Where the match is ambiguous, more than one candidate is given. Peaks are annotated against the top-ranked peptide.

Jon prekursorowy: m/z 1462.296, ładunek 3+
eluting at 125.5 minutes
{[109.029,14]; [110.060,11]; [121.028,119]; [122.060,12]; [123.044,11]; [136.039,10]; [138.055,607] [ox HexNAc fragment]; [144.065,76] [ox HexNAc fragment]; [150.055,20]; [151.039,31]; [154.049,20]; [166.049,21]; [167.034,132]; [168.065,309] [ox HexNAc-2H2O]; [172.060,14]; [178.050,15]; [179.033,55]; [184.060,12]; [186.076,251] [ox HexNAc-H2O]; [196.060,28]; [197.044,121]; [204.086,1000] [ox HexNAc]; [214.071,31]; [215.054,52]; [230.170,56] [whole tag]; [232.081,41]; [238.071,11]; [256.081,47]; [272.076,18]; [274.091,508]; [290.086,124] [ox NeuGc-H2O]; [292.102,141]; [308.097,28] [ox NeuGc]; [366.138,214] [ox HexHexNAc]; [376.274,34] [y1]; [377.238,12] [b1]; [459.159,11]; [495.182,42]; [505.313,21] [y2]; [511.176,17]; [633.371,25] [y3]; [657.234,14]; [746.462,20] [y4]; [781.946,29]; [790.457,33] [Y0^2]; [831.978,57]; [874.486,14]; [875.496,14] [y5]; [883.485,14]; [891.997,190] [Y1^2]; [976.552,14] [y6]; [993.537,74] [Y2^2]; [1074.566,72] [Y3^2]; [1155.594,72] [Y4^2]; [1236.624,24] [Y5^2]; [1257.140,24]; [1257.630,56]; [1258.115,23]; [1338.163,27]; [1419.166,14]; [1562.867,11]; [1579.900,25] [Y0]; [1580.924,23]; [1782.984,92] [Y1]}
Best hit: (+229.16)-FNLTEIQEK(+229.16), glycosylated (about 2805 Da of glycan, composition uncertain)
Match confidence: 90%
Observed mass: 4383.866 Da

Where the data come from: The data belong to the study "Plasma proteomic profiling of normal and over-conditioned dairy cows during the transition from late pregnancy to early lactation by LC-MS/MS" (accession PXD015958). Sample organism: Bos taurus. Sample conditions: strain: Holstein; material: blood plasma. Peptides were produced with trypsin as the protease. The spectra were recorded on Q Exactive Plus.